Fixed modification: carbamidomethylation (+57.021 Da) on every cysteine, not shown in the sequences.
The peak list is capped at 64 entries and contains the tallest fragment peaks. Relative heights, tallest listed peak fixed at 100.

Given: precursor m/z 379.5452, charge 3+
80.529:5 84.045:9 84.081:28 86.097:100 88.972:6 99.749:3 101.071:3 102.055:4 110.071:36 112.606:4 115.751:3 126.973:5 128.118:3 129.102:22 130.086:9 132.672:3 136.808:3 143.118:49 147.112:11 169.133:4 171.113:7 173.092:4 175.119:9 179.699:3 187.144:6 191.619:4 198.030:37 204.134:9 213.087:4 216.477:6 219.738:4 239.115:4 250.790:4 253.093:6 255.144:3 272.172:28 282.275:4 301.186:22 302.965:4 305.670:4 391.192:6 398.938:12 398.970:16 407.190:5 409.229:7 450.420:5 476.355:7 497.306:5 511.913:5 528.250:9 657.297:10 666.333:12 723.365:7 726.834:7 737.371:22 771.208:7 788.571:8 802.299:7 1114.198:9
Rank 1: LTHCKPVPGK
Confidence in the match: very likely
Modified residues: only the fixed ones
Theoretical neutral mass: 1135.6172 Da
Precursor error: -3.0 ppm
Backbone bonds with an ion: 5 of 9
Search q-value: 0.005
From protein: peptidyl-tRNA hydrolase (G4VFP2)
Protein positions: 36-45
Observed mass: 1135.614 Da
Stretches of unproven order: L1-K5
Annotated peaks:
86.097: immonium L/I
110.071: immonium H
84.081: immonium K-NH3
301.186: y3
737.371: b6
129.102: y1-H2O
147.112: y1
130.086: y1-NH3
204.134: y2
187.144: a2
497.306: y5

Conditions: Source organism: Schistosoma mansoni. Sample details: material: esophageal fragment of adult worm; time: adult, 45 days after mouse infection. Cleavage enzyme: trypsin. Source instrument: Q Exactive HF.